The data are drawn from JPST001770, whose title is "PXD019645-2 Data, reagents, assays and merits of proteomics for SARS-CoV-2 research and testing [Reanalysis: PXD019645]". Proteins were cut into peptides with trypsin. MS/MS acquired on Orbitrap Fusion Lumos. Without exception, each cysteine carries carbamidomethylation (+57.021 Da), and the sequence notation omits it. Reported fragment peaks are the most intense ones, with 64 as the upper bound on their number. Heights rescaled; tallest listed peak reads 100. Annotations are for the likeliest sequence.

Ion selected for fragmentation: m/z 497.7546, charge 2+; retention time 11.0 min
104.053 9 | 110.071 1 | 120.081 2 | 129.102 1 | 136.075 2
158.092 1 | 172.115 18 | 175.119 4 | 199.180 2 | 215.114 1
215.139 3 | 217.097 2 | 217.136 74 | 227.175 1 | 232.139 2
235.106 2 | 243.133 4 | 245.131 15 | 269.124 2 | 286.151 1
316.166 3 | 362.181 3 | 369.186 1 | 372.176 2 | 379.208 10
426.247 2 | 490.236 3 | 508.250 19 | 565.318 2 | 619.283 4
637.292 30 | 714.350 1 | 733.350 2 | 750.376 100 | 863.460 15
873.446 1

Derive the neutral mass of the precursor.
Neutral mass = 2 × (m/z − 1.00728) = 993.495 Da.

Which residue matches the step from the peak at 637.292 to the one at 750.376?
Delta = 113.084; match: leucine or isoleucine (L/I) (residue mass 113.084).

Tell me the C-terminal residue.
It is arginine (R).

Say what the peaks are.
y1 +R	175.119
y2 +G	232.139
y3 +F	379.208
y4 +E	508.250
y5 +E	637.292
y6 +L	750.376
y7 +I	863.460
b2 +MI	245.131
y1-NH3	158.092
y2-NH3	215.114
y3-NH3	362.181
y4-H2O	490.236
y5-H2O	619.283
y6-NH3	733.350
a2	217.136
internal-IL-CO	199.180
internal-LE-CO	215.139
internal-IL	227.175
internal-LE	243.133
internal-LEE	372.176
Imm-M	104.053
Imm-F	120.081

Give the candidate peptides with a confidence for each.
MILEEFGR
Est. probability: 99%

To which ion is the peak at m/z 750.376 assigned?
The ion y6 accounts for m/z 750.376: the last 6 residues (LEEFGR), charge 1+.

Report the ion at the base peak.
The signal at m/z 750.376 corresponds to y6, namely the last 6 residues (LEEFGR), charge 1+.